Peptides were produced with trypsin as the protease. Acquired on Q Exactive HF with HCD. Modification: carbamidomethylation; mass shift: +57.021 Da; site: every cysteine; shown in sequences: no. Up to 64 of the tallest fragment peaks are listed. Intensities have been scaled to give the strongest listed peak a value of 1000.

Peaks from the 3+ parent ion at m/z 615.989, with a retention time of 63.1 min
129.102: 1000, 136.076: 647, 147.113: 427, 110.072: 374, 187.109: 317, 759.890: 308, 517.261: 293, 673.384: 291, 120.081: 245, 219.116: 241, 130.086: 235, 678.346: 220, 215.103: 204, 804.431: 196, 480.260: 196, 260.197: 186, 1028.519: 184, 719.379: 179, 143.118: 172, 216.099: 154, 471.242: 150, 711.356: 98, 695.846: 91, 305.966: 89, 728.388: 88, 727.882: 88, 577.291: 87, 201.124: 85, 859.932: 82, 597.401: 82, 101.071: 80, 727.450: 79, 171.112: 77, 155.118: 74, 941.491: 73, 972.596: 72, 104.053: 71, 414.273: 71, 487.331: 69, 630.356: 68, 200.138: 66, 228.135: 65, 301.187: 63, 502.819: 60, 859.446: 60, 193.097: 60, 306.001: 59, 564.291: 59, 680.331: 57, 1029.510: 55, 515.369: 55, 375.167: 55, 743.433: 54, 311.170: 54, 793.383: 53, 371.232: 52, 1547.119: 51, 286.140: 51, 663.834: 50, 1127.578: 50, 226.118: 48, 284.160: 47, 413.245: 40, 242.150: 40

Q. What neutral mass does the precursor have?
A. The calculation (m/z − 1.00728) × 3 returns 1844.945 Da.

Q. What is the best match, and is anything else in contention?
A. KSAGIFDVSHMGEVQIK, 99%

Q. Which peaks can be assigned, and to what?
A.
ion	m/z
imm Q	101.071
imm M	104.053
imm H	110.072
imm F	120.081
y1-H2O	129.102
y1-NH3	130.086
y1	147.113
internal SAG	216.099
internal AGI	242.150
y2	260.197
internal GEV	286.140
y3-NH3	371.232
y8++	471.242
y4	487.331
y10++	564.291
y6	673.384
b13++	680.331
b7	719.379
y7	804.431
y16++	859.446
y8	941.491
y9	1028.519
y10	1127.578

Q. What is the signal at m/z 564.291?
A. m/z 564.291, ion y10++, the last 10 residues (VSHMGEVQIK), charge 2+.